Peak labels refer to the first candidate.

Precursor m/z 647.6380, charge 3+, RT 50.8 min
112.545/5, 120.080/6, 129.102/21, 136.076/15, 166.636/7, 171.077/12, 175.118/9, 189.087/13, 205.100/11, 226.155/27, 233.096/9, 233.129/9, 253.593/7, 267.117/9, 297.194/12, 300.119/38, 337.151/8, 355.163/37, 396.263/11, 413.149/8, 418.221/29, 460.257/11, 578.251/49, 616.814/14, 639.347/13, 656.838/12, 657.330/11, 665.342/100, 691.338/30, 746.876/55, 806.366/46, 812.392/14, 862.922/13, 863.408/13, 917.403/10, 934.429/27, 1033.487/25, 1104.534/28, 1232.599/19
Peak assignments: imm. Y (136.076) | y1+ (175.118) | a2+ (189.087) | int TM-CO (205.100) | int PK (226.155) | int TM (233.096) | int PKA (297.194) | b3-H2O+ (300.119) | int PKAV (396.263) | y3+ (418.221) | int YPKA (460.257) | y4+ (578.251) | y10++ (616.814) | int PKAVQD (639.347) | y11-NH3++ (656.838) | y11++ (665.342) | y5+ (691.338) | y12++ (746.876) | y6+ (806.366) | y13++ (812.392) | y14++ (862.922) | y7-NH3+ (917.403) | y7+ (934.429) | y8+ (1033.487) | y9+ (1104.534) | y10+ (1232.599)
Putative peptide: ESTMYPKAVQDLC[Carbamidomethyl]GWR
Confidence: confident
Lower-ranked matches: none
Calculated mass: 1939.8921 Da; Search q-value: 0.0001; Taxon: Homo sapiens; Order not fixed by the main ion series: E1-S2, G14-W15

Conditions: Species: Homo sapiens. Experimental condition: strain: HAP1; material: cells; genotype: ADO knockout, transfected with JUNB-FLAG plasmid; health: chronic myelogenous leukemia derived cell line; treatment: non-targeting control siRNA; dose: 25 nM siRNA; medium: IMDM; extract: JUNB-FLAG immunoprecipitation (Flag-Trap), Arg-C digest. These are HCD spectra acquired on Orbitrap Eclipse.